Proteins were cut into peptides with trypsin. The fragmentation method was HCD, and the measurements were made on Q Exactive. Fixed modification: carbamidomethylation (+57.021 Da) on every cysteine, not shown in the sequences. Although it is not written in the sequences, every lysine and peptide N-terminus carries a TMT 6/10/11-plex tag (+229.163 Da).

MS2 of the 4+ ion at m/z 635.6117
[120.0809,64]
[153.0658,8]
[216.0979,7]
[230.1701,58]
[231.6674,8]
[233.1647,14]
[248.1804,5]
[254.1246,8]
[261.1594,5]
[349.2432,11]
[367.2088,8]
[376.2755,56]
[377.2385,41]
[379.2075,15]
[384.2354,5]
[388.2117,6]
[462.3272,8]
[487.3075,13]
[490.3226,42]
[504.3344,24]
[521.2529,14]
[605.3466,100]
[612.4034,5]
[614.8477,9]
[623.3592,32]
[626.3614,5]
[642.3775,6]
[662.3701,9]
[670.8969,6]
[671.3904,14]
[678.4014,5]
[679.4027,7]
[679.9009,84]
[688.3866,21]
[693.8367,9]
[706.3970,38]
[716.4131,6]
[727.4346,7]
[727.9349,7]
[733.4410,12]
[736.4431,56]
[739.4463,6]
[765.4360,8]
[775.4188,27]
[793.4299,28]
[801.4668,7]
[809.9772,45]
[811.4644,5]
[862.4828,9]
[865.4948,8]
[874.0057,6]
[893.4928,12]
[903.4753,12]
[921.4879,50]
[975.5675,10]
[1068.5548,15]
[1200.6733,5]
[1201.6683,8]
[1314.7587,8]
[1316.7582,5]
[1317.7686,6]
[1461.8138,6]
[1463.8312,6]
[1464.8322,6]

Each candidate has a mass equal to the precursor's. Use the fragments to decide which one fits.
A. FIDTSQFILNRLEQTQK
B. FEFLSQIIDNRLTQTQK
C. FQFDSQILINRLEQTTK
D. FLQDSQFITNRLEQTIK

A, sequence FIDTSQFILNRLEQTQK. Series b and y, matched ions: 17 for A, 4 for B, 2 for C and 3 for D.

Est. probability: 99%
Labelled peaks: {"120.0809": "imm. F", "216.0979": "int SQ", "230.1701": "intact tag", "233.1647": "int FI-28", "261.1594": "int FI", "349.2432": "a1", "376.2755": "y1", "377.2385": "b1", "384.2354": "int LNR", "462.3272": "a2", "487.3075": "y2-17", "490.3226": "b2", "504.3344": "y2", "605.3466": "b3", "614.8477": "y8-17^2", "623.3592": "y8^2", "670.8969": "y9-18^2", "671.3904": "y9-17^2", "678.4014": "a4", "679.9009": "y9^2", "688.3866": "b4-18", "706.3970": "b4", "716.4131": "y4-17", "727.4346": "y10-18^2", "727.9349": "y10-17^2", "733.4410": "y4", "736.4431": "y10^2", "765.4360": "a5", "775.4188": "b5-18", "793.4299": "b5", "801.4668": "y11-17^2", "809.9772": "y11^2", "862.4828": "y5", "865.4948": "y12-17^2", "874.0057": "y12^2", "893.4928": "a6", "903.4753": "b6-18", "921.4879": "b6", "975.5675": "y6", "1068.5548": "b7"}